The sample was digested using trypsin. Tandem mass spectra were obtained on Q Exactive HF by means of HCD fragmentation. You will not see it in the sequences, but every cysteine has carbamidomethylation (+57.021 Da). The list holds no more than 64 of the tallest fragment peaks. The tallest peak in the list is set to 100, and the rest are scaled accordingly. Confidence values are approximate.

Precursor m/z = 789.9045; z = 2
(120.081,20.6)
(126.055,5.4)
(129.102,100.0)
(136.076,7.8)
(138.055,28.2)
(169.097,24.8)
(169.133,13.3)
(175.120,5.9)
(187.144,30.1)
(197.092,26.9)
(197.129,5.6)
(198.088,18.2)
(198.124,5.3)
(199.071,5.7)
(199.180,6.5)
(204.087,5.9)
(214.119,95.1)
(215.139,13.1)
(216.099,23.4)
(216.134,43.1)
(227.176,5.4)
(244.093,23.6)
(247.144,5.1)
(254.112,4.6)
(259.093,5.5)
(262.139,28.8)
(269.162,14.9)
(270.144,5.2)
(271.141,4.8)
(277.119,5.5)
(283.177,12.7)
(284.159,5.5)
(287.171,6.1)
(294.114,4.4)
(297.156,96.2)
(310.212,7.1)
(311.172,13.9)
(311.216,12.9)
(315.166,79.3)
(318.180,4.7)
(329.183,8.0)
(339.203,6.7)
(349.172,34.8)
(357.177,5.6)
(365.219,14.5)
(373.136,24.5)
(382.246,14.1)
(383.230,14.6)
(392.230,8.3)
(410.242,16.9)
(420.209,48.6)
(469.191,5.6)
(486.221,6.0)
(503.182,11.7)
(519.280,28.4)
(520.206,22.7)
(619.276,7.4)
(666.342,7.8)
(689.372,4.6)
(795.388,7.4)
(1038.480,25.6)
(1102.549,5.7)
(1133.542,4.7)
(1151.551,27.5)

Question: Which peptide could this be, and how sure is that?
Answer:
- VNTILNEEFVASKD (confidence 99%)

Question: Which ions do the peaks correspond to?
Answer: 262.139 [y2], 349.172 [y3], 420.209 [y4], 519.280 [y5], 666.342 [y6], 795.388 [y7], 1038.480 [y9], 1151.551 [y10], 214.119 [b2], 315.166 [b3], 1133.542 [y10-H2O], 197.092 [b2-NH3], 297.156 [b3-H2O], 410.242 [b4-H2O], 287.171 [a3], 187.144 [int TI-CO], 197.129 [int TI-H2O], 198.088 [int NT-H2O], 198.124 [int SK-H2O], 199.180 [int IL-CO], 215.139 [int TI], 216.099 [int NT], 216.134 [int SK], 227.176 [int IL], 244.093 [int NE], 247.144 [int FV], 259.093 [int EE], 277.119 [int EF], 311.172 [int NTI-H2O], 318.180 [int FVA], 329.183 [int NTI], 357.177 [int LNE], 373.136 [int NEE], 486.221 [int LNEE], 520.206 [int NEEF], 120.081 [F immonium]

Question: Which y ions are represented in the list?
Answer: y2, y3, y4, y5, y6, y7, y9 and y10.

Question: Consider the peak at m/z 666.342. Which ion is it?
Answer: The signal at m/z 666.342 corresponds to y6, namely the last 6 residues (FVASKD), charge 1+.

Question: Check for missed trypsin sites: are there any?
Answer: No cut occurred after K13, so the count is 1.

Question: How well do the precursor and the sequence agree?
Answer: Theoretical m/z = 789.9041, thus error = +0.5 ppm.